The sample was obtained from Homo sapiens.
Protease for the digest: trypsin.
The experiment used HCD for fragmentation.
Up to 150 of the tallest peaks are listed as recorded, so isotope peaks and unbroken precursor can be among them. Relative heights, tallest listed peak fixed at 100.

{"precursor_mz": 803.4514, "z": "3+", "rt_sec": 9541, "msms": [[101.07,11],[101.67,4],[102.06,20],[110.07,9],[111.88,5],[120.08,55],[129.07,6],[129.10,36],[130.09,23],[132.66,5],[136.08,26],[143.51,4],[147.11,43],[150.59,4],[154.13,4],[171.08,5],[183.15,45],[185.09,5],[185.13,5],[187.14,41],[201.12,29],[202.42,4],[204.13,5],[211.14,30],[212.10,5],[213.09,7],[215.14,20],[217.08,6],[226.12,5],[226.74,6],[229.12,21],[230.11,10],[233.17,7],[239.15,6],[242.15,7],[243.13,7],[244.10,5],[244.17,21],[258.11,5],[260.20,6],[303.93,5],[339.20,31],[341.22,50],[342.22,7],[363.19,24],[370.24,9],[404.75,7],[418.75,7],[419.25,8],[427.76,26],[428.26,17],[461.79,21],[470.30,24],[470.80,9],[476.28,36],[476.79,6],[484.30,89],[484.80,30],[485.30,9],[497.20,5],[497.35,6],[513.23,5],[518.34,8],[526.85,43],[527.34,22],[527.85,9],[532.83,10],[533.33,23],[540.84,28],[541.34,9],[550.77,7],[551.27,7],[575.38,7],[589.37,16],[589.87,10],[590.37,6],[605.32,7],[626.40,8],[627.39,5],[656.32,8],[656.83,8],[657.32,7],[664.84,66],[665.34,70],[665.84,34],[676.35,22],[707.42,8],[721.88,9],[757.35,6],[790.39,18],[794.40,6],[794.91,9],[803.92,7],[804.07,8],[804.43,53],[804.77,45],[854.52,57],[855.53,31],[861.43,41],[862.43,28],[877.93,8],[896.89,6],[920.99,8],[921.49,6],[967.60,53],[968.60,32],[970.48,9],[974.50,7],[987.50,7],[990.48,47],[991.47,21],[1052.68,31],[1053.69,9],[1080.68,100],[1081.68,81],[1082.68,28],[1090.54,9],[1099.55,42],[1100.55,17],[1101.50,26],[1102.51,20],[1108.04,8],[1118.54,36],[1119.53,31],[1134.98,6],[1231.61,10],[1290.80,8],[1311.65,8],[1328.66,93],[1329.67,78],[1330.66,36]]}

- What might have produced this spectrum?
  {"VRKLELDILPLQEANAELSEK": "secure"}

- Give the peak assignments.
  [(1080.68, "b9"), (1328.66, "y12"), (484.30, "b8 2+"), (1081.68, "b9 iso1"), (1329.67, "y12 iso1"), (665.34, "y12 2+ iso1"), (664.84, "y12 2+"), (854.52, "b7"), (120.08, "b2-NH3 2+"), (967.60, "b8"), (990.48, "y9"), (183.15, "int(LP-CO)"), (147.11, "y1"), (861.43, "y8"), (129.10, "y1-H2O"), (1118.54, "y10"), (665.84, "y12 2+ iso2"), (968.60, "b8 iso1"), (339.20, "int(PLQ)"), (1052.68, "a9"), (855.53, "b7 iso1"), (211.14, "int(LP)"), (484.80, "b8 2+ iso1"), (201.12, "int(LS)"), (540.84, "b9 2+"), (862.43, "y8 iso1"), (1082.68, "b9 iso2"), (1101.50, "y10-NH3"), (427.76, "b7 2+"), (363.19, "y3"), (130.09, "y1-NH3"), (676.35, "y6"), (229.12, "int(LD)"), (102.06, "E immonium"), (215.14, "int(LE-CO)"), (1102.51, "y10-NH3 iso1"), (790.39, "y7"), (428.26, "b7 2+ iso1"), (589.37, "b10 2+"), (101.07, "Q immonium"), (589.87, "b10 2+ iso1"), (1231.61, "y11"), (230.11, "int(QE-CO)"), (370.24, "b6 2+"), (1053.69, "a9 iso1"), (541.34, "b9 2+ iso1"), (485.30, "b8 2+ iso2"), (626.40, "b5"), (1311.65, "y12-NH3"), (656.83, "y12-NH3 2+ iso1"), (656.32, "y12-NH3 2+"), (1290.80, "b11"), (243.13, "int(LE)"), (242.15, "int(LQ)"), (605.32, "y5"), (418.75, "b7-H2O 2+"), (551.27, "y10-H2O 2+ iso1"), (550.77, "y10-H2O 2+"), (497.35, "b4"), (217.08, "int(SE)"), (590.37, "b10 2+ iso2"), (239.15, "b2-NH3"), (258.11, "int(QE)")]

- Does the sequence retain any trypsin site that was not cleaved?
  Total missed: 2 (after R2 and K3).